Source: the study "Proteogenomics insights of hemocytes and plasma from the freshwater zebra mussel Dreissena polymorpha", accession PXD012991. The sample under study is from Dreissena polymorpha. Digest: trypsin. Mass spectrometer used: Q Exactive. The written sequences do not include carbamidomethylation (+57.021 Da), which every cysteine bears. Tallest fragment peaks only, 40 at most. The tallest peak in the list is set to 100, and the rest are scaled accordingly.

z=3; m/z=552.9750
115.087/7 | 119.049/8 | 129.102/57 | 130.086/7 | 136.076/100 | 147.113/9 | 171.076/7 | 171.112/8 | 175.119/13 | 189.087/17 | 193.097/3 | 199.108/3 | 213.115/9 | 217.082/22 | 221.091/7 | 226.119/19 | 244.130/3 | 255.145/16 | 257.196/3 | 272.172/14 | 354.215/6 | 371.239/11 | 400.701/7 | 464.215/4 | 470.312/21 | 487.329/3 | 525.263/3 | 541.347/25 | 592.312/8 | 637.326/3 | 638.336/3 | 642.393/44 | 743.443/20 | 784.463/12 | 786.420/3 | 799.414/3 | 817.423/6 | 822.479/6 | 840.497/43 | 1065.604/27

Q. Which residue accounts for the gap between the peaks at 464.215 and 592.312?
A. A difference of 128.097 is observed; it matches lysine (K), residue mass 128.095.

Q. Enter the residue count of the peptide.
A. Peptide length = 15 residues.

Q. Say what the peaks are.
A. y1 +R = 175.119, y2 +P = 272.172, y3 +V = 371.239, y4 +V = 470.312, y5 +A = 541.347, y6 +T = 642.393, y7 +T = 743.443, y8 +P = 840.497, y10 +PQ = 1065.604, b2 +YG = 221.091, b4 +DK = 464.215, b5 +K = 592.312, b7 +PQ = 817.423, y2-17 = 255.145, y3-17 = 354.215, y8-18 = 822.479, b7-18 = 799.414, b7-17^2 = 400.701, a2 = 193.097, internal-AV = 171.112, internal-PT = 199.108, internal-PQ = 226.119, internal-DK = 244.130, internal-KK = 257.196, imm. Y = 136.076

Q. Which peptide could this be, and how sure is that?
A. YGDKKPQPTTAVVPR
Conf.: very strong, 99%